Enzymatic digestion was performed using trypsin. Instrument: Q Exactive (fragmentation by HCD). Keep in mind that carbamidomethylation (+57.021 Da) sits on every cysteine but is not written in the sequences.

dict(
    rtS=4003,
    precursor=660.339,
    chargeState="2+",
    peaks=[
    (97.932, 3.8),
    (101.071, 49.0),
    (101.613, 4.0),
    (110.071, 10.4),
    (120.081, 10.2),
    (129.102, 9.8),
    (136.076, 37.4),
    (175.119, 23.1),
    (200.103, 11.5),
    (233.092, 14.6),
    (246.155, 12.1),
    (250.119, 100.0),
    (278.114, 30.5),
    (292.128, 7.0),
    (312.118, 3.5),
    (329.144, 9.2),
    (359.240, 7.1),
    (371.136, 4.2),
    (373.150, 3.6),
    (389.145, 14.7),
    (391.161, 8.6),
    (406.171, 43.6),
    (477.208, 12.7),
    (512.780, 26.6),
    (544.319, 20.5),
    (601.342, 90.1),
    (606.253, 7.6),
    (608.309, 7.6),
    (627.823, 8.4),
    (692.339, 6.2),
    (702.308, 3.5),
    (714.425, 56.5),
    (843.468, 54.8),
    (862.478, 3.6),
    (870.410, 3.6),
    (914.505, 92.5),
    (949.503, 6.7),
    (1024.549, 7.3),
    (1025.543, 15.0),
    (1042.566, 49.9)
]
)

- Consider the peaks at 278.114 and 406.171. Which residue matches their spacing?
  The gap comes to 128.057. The residue that fits is glutamine (Q), residue mass 128.059.

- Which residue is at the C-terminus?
  Arginine (R).

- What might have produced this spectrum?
  NYQAELGGQLAR
Estimated probability: 99%

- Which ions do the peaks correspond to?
  a2: 250.119
y9: 914.505
y6: 601.342
y7: 714.425
y8: 843.468
y10: 1042.566
imm(Q): 101.071
b3: 406.171
imm(Y): 136.076
b2: 278.114
y10-18^2: 512.780
y1: 175.119
y5: 544.319
y10-17: 1025.543
b3-17: 389.145
b4: 477.208
y2: 246.155
int(QA): 200.103
int(QAE): 329.144
b5: 606.253
y10-18: 1024.549
y3: 359.240
int(YQ): 292.128
b6-17: 702.308

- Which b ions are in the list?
  b2, b3, b4 and b5.

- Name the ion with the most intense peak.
  m/z 250.119 is identified as a2, representing the first 2 residues (NY), charge 1+, minus CO.